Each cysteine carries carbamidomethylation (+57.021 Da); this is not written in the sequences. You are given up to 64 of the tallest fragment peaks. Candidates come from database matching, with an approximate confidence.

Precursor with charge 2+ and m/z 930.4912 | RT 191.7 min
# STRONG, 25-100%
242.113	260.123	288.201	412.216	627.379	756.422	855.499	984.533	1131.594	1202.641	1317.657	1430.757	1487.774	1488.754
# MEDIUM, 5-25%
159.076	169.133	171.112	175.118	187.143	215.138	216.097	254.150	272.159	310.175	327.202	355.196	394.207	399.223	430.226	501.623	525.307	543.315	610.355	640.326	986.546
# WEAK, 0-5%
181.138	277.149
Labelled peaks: 159.076 (b2), 171.112 (LG internal), 175.118 (y1), 187.143 (TL-CO internal), 215.138 (TL internal), 242.113 (b3-H2O), 254.150 (TLG-H2O internal), 260.123 (b3), 272.159 (TLG internal), 288.201 (y2), 355.196 (b4-H2O), 399.223 (LGLD internal), 412.216 (b5-H2O), 430.226 (b5), 525.307 (b6-H2O), 543.315 (b6), 610.355 (y5-NH3), 627.379 (y5), 640.326 (b7-H2O), 756.422 (y6), 855.499 (y7), 984.533 (y8), 1131.594 (y9), 1202.641 (y10), 1317.657 (y11), 1430.757 (y12), 1487.774 (y13)
Best match: SATLGLDAFEVEPLELR
Match probability: 99%
Mods: none | Error: +0.1 ppm | Explained intensity: 87% | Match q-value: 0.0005 | Measured neutral mass: 1858.968 Da | Residues the ladder does not order: S1-A2, P13-E15

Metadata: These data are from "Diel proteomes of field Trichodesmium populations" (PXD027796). The sample: organism: Trichodesmium; material: colonies of mixed morphology; setting: open ocean surface, subtropical Atlantic; extract: SDS protein extract, tryptic digest. Digestion enzyme: trypsin. The instrument in this experiment was Q Exactive HF.